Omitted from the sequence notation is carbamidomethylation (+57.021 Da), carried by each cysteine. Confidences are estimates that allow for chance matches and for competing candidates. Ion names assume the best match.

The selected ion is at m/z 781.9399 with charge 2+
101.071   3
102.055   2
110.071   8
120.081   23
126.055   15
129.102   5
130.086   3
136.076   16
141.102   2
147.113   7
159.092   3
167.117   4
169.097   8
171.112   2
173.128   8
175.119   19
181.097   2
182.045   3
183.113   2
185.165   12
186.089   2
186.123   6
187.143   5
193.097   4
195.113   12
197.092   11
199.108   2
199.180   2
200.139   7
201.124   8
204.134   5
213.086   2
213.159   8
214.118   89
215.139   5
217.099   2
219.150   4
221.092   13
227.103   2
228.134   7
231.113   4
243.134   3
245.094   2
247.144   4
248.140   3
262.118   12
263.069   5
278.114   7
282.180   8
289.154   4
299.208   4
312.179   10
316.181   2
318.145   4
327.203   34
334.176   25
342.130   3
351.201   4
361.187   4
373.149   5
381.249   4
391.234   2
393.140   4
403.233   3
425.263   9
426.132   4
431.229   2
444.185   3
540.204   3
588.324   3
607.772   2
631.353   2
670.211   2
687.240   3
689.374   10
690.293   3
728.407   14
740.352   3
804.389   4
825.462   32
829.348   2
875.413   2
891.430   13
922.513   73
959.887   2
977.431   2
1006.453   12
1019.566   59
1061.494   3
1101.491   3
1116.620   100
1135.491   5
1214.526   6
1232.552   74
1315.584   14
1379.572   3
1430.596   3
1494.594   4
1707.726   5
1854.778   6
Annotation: 136.076 (Y immonium), 175.119 (y1), 193.097 (a2), 221.092 (b2), 334.176 (b3), 391.234 (int. PPPV), 631.353 (y5), 728.407 (y6), 825.462 (y7), 922.513 (y8), 1019.566 (y9), 1116.620 (y10)
Best candidate: GYILPPPPPPPVYR
Confidence: 0.99
Modified residues: none | Calculated mass: 1561.8657 Da | Protein match: Heterogeneous nuclear ribonucleoprotein U (hnrnpub, Q5RHQ7) | Order not fixed by the main ion series: G1-Y2, P10-Y13

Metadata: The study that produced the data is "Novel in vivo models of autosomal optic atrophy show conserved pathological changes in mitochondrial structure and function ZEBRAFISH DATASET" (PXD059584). The sample material stems from Danio rerio. The study tests how loss of Opa1, the gene behind autosomal optic atrophy, affects mitochondrial proteins in vivo, using zebrafish opa1 crispant larvae. Heads of opa1 crispant and buffer-injected control larvae at about 123 hours post fertilisation were compared by label-free proteomics. Sample details: material: larval heads. The sample was digested using trypsin. Run on Q Exactive. Fragments with a clear isotope pattern were recalculated as singly charged ions.